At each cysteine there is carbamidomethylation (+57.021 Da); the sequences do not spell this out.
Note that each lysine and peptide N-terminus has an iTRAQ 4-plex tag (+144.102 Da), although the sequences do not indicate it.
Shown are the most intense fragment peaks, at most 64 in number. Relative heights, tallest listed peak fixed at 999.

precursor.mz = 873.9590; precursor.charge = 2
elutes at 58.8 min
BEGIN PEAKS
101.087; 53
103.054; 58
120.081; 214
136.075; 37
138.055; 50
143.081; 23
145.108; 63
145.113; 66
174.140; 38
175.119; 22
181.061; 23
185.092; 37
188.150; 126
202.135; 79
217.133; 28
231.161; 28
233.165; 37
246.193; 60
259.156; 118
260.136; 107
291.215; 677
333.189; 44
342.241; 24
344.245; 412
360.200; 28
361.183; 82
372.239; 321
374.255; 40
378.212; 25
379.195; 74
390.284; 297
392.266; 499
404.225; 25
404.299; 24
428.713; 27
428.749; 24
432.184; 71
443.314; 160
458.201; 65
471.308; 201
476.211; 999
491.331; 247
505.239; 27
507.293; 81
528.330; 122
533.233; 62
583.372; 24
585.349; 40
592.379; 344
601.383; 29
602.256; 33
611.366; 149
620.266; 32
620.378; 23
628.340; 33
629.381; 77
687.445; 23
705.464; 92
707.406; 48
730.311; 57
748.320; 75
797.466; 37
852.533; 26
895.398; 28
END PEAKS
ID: DTN(deam)GSQFFITTVK
Confidence in the match: confident
Modifications: deamidation on N3; Error: -2.6 ppm; Matched intensity: 50%; Bonds covered: 12 of 12; Neutral mass: 1745.903 Da; Residues the ladder does not order: none
Explained peaks:
291.22,y1
390.28,y2
491.33,y3
592.38,y4
705.46,y5
852.53,y6
260.14,b1
361.18,b2
476.21,b3
533.23,b4
620.27,b5
748.32,b6
895.40,b7
458.20,b3-H2O
602.26,b5-H2O
730.31,b6-H2O
333.19,a2
505.24,a4
120.08,imm(F)
145.11,intact tag

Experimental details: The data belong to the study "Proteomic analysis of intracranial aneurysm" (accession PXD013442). Source organism: Homo sapiens. Conditions of this sample: material: brain vessel tissue; groups in itraq mix: control and three intracranial aneurysm subgroups (pooled). Cleavage enzyme: trypsin. The spectra come from LTQ Orbitrap, and fragmentation was by HCD.